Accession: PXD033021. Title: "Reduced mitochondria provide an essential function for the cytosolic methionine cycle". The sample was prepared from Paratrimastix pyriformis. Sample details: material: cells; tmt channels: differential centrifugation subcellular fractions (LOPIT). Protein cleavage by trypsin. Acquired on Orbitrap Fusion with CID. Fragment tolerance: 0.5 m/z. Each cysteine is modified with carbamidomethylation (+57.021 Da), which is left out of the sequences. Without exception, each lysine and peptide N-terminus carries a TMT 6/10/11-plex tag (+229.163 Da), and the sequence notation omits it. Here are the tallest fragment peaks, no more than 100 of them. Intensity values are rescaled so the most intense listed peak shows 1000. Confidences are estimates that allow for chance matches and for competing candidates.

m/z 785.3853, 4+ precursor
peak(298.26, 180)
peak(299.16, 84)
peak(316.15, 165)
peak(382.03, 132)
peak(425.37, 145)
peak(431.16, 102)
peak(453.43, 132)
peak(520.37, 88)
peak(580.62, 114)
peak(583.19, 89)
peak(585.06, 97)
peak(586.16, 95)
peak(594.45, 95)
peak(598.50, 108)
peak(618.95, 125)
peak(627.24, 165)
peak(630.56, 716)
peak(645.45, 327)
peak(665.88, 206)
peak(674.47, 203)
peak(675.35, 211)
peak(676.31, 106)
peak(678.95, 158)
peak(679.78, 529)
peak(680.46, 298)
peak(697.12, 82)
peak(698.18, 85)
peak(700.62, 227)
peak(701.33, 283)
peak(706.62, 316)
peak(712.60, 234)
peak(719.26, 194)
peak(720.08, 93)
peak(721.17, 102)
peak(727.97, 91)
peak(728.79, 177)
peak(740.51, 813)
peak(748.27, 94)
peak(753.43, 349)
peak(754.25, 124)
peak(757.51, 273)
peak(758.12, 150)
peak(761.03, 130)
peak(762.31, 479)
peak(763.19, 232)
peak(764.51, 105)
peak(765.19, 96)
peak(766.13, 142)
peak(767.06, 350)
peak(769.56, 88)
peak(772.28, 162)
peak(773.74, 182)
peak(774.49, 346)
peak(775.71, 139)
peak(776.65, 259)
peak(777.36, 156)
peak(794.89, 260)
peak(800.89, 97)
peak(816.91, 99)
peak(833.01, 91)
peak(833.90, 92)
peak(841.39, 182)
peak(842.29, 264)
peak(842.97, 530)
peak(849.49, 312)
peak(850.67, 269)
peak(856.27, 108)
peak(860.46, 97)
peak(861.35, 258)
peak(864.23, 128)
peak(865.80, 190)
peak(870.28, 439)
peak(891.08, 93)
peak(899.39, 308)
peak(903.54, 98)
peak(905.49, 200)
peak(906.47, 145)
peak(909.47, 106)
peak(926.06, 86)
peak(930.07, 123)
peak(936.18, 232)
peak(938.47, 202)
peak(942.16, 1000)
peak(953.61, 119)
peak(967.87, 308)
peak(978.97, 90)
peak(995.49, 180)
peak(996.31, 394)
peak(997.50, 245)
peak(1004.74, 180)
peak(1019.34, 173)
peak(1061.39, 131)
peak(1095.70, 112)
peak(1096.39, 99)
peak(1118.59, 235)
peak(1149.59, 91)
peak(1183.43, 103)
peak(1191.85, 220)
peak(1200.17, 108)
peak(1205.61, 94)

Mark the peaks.
942.16 [b23+++]; 740.51 [y6]; 870.28 [y15++]; 767.06 [b18+++]; 774.49 [b5]; 645.45 [b15+++]; 967.87 [b15++]; 899.39 [b14++]; 1118.59 [y9]; 675.35 [b4]; 938.47 [y16++]; 905.49 [b6]; 841.39 [y7]; 995.49 [y17++ or b24+++]; 316.15 [y2]; 906.47 [b6 iso1]; 1200.17 [b19++]; 676.31 [b4 iso1]; 431.16 [y3]; 1205.61 [y10]; 1149.59 [b8 or b18++]

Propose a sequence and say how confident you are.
{"FVAQVMIMNHPGEIHSNYTPVLDCH": 0.99}